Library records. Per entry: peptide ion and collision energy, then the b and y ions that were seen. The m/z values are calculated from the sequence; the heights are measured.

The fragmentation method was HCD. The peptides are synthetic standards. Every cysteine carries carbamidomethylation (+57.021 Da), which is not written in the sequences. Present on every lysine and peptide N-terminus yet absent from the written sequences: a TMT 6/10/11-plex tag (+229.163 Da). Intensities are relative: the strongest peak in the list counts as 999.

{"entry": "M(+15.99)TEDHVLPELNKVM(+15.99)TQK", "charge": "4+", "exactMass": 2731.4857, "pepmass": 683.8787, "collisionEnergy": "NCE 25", "mz": [376.276, 430.195, 479.729, 536.271, 554.660, 592.355, 604.875, 605.382, 607.296, 628.010, 649.318, 661.032, 661.897, 671.064, 705.860, 709.406, 710.044, 718.439, 722.323, 752.417, 782.960, 831.487, 859.382, 888.029, 937.563, 958.450, 1071.534], "rel_int": [10, 480, 659, 649, 180, 110, 10, 20, 20, 30, 20, 30, 60, 40, 20, 30, 30, 30, 30, 20, 30, 999, 40, 230, 40, 20, 30], "label": ["y1", "b5^2", "b6^2", "b7^2", "y10^3", "y11^3", "y6^2", "y3", "b3", "b12^3", "b9^2", "b13^3", "y7^2", "y13^3", "b10^2", "y14^3", "b14^3", "y8^2", "b4", "y4", "y9^2", "y10^2", "b5", "y11^2", "y12^2", "b6", "b7"]}

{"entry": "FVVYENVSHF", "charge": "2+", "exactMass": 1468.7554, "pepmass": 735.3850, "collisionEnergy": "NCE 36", "mz": [166.086, 303.145, 377.239, 390.177, 476.307, 489.246, 575.375, 603.289, 652.845, 732.331, 738.439, 867.481, 895.394, 981.524, 994.463, 1080.593, 1167.625], "rel_int": [10, 639, 400, 210, 679, 20, 999, 20, 20, 10, 460, 549, 10, 629, 10, 150, 130], "label": ["y1", "y2", "b1", "y3", "b2", "y4", "b3", "y5", "b9^2", "y6", "b4", "b5", "y7", "b6", "y8", "b7", "b8"]}

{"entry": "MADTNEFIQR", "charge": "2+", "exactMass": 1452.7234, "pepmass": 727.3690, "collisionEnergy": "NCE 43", "mz": [175.119, 303.178, 361.211, 416.262, 432.248, 547.275, 563.330, 648.322, 692.373, 762.365, 806.416, 891.408, 907.463, 1022.490, 1038.476, 1093.527, 1151.560, 1279.619], "rel_int": [999, 250, 509, 140, 230, 879, 390, 260, 90, 589, 100, 849, 639, 100, 250, 140, 40, 90], "label": ["y1", "y2", "b1", "y3", "b2", "b3", "y4", "b4", "y5", "b5", "y6", "b6", "y7", "y8", "b7", "y9", "b8", "b9"]}

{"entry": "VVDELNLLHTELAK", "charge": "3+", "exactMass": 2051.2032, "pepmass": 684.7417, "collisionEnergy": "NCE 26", "mz": [376.276, 447.313, 464.277, 520.819, 543.334, 560.397, 577.361, 631.869, 672.377, 682.393, 689.440, 690.924, 746.914, 755.446, 785.461, 790.487, 803.456, 838.975, 862.493, 899.504, 927.546, 1012.588, 1040.630, 1125.672], "rel_int": [294, 529, 999, 118, 118, 411, 59, 940, 118, 646, 470, 59, 588, 176, 59, 881, 529, 294, 59, 294, 411, 235, 59, 529], "label": ["y1", "y2", "y6^2", "y7^2", "b3", "y3", "y8^2", "b9^2", "b4", "b10^2", "y4", "y10^2", "b11^2", "y11^2", "b5", "y5", "b12^2", "b13^2", "y13^2", "b6", "y6", "b7", "y7", "b8"]}

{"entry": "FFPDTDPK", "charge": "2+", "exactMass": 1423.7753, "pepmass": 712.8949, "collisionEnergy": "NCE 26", "mz": [376.276, 377.239, 473.328, 524.307, 524.779, 588.355, 689.403, 736.387, 837.434, 901.483, 952.461, 1048.551], "rel_int": [10, 130, 999, 200, 20, 10, 90, 120, 10, 150, 729, 60], "label": ["y1", "b1", "y2", "b2", "y7^2", "y3", "y4", "b4", "b5", "y6", "b6", "y7"]}

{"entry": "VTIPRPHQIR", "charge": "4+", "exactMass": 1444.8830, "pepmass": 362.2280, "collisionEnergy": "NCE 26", "mz": [175.119, 288.203, 301.847, 325.690, 329.239, 398.766, 403.741, 416.262, 430.286, 447.292, 452.267, 508.809, 515.822, 543.370, 559.333, 650.373], "rel_int": [60, 40, 80, 20, 120, 20, 20, 80, 480, 30, 999, 20, 70, 20, 20, 90], "label": ["y1", "y2", "y7^3", "y5^2", "b1", "b5^2", "y6^2", "y3", "b2", "b6^2", "y7^2", "y8^2", "b7^2", "b3", "y9^2", "y5"]}

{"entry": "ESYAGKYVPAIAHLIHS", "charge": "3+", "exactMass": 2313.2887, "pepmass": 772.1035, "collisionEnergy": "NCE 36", "mz": [106.050, 243.109, 339.190, 356.193, 359.213, 446.245, 469.277, 547.816, 606.336, 609.308, 629.348, 678.882, 680.345, 762.927, 819.469, 854.987, 923.517, 935.033, 958.547, 978.549, 980.059, 1036.601, 1257.688, 1356.756], "rel_int": [11, 726, 11, 148, 114, 34, 45, 159, 23, 34, 307, 806, 34, 590, 454, 999, 204, 23, 45, 23, 57, 23, 23, 45], "label": ["y1", "y2", "y6^2", "y3", "b1", "b2", "y4", "b6^2", "y5", "b3", "b7^2", "b8^2", "b4", "b10^2", "b11^2", "b12^2", "b13^2", "y15^2", "y9", "y16^2", "b14^2", "b15^2", "b7", "b8"]}

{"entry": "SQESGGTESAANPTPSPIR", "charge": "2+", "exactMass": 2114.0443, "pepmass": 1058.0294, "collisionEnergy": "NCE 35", "mz": [175.119, 288.203, 317.202, 385.256, 445.261, 472.288, 569.341, 574.303, 661.335, 670.388, 718.357, 767.441, 775.378, 876.426, 881.484, 952.521, 1005.469, 1023.558, 1092.501, 1110.590, 1163.538, 1234.575, 1239.633, 1340.680, 1348.618, 1397.702, 1445.671, 1454.723, 1541.755, 1546.718, 1670.798, 1730.803, 1798.857, 1940.940], "rel_int": [470, 20, 559, 240, 519, 40, 589, 879, 400, 90, 230, 769, 220, 240, 320, 270, 529, 200, 350, 649, 440, 529, 200, 120, 999, 250, 60, 500, 789, 210, 350, 50, 190, 170], "label": ["y1", "y2", "b1", "y3", "b2", "y4", "y5", "b3", "b4", "y6", "b5", "y7", "b6", "b7", "y8", "y9", "b8", "y10", "b9", "y11", "b10", "b11", "y12", "y13", "b12", "y14", "b13", "y15", "y16", "b14", "y17", "b16", "y18", "b18"]}

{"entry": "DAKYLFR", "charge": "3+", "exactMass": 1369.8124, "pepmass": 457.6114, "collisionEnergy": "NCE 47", "mz": [175.119, 322.187, 345.197, 387.250, 416.234, 435.271, 468.781, 478.300, 513.819, 525.323, 598.335], "rel_int": [999, 170, 549, 689, 230, 120, 280, 20, 80, 30, 110], "label": ["y1", "y2", "b1", "b3^2", "b2", "y3", "b4^2", "y5^2", "y6^2", "b5^2", "y4"]}

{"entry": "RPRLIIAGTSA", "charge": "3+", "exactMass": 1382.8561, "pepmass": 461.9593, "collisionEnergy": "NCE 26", "mz": [177.087, 278.135, 489.842, 525.361, 553.872, 604.395, 647.911], "rel_int": [640, 22, 56, 168, 662, 999, 483], "label": ["y2", "y3", "b6^2", "b7^2", "b8^2", "b9^2", "b10^2"]}

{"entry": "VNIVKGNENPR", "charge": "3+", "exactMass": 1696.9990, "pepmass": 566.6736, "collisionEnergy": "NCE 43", "mz": [175.119, 272.172, 329.239, 386.215, 443.282, 506.850, 515.257, 522.293, 535.360, 556.366, 571.828, 592.382, 628.370, 629.300, 655.434, 656.903, 685.391, 686.322, 713.925, 762.451, 1043.579, 1142.648, 1255.732, 1369.775], "rel_int": [899, 861, 699, 624, 999, 300, 100, 112, 175, 674, 187, 387, 100, 62, 312, 325, 350, 325, 262, 112, 100, 75, 37, 50], "label": ["y1", "y2", "b1", "y3", "b2", "b5^2", "y4", "y7^2", "b6^2", "b3", "y8^2", "b7^2", "y9^2", "y5", "b4", "b8^2", "y10^2", "y6", "b9^2", "b10^2", "y7", "y8", "y9", "y10"]}

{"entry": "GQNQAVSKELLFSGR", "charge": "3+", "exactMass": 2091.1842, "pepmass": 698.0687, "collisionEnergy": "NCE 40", "mz": [175.119, 232.140, 287.192, 319.172, 415.250, 466.241, 529.293, 579.325, 589.858, 633.374, 636.377, 657.352, 682.909, 700.899, 718.427, 728.389, 757.441, 782.456, 813.983, 821.452, 827.457, 839.478, 887.517, 903.507, 914.489, 931.033, 959.544, 1178.709, 1265.741, 1364.810, 1435.847, 1563.906, 1677.948], "rel_int": [754, 207, 434, 320, 547, 396, 547, 320, 75, 226, 245, 735, 151, 999, 189, 867, 565, 132, 339, 339, 509, 151, 132, 57, 226, 38, 490, 75, 320, 170, 132, 38, 19], "label": ["y1", "y2", "b1", "y3", "b2", "y4", "b3", "y5", "y8^2", "y9^2", "b8^2", "b4", "y10^2", "b9^2", "y11^2", "b5", "b10^2", "y12^2", "b11^2", "y7", "b6", "y13^2", "b12^2", "y14^2", "b7", "b13^2", "b14^2", "y8", "y9", "y10", "y11", "y12", "y13"]}